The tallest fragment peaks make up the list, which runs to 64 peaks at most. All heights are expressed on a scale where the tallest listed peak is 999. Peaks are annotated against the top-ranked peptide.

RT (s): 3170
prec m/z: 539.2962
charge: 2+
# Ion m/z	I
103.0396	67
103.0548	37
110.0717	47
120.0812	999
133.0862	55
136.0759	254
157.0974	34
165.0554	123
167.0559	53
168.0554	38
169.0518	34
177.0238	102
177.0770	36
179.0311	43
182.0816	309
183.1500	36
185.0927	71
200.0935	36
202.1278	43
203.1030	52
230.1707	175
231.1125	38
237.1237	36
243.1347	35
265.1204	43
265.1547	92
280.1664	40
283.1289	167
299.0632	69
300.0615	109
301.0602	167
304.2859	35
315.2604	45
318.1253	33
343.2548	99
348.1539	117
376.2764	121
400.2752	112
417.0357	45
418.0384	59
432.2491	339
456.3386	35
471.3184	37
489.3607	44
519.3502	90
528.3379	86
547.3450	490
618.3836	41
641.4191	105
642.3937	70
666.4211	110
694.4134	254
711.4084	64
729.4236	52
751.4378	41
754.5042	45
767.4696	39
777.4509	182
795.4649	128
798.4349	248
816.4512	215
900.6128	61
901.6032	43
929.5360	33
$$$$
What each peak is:
182.0816  y1 +Y
283.1289  y2 +T
343.2548  b1 +(tmt)-L
400.2752  b2 +G
547.3450  b3 +F
694.4134  b4 +F
795.4649  b5 +T
265.1204  y2-H2O
777.4509  b5-H2O
315.2604  a1
519.3502  a3
666.4211  a4
767.4696  a5
185.0927  TT-H2O internal
203.1030  TT internal
120.0812  Imm-F
136.0759  Imm-Y
230.1707  whole tag
Peptide call: (tmt)-LGFFTTY - 98%
Mods: a TMT 6/10/11-plex tag on the N-terminus
Chemical formula: C51[13C]4H77N8[15N]O13
Calculated monoisotopic mass: 1076.5745 Da
Mass error: +3.1 ppm
Intensity explained: 52%
Cleavages seen: 6 of 6
Stretches of unproven order: none

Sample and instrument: The analysed material came from Rattus norvegicus. The digest was prepared with trypsin. The spectra come from Q Exactive HF, and fragmentation was by HCD.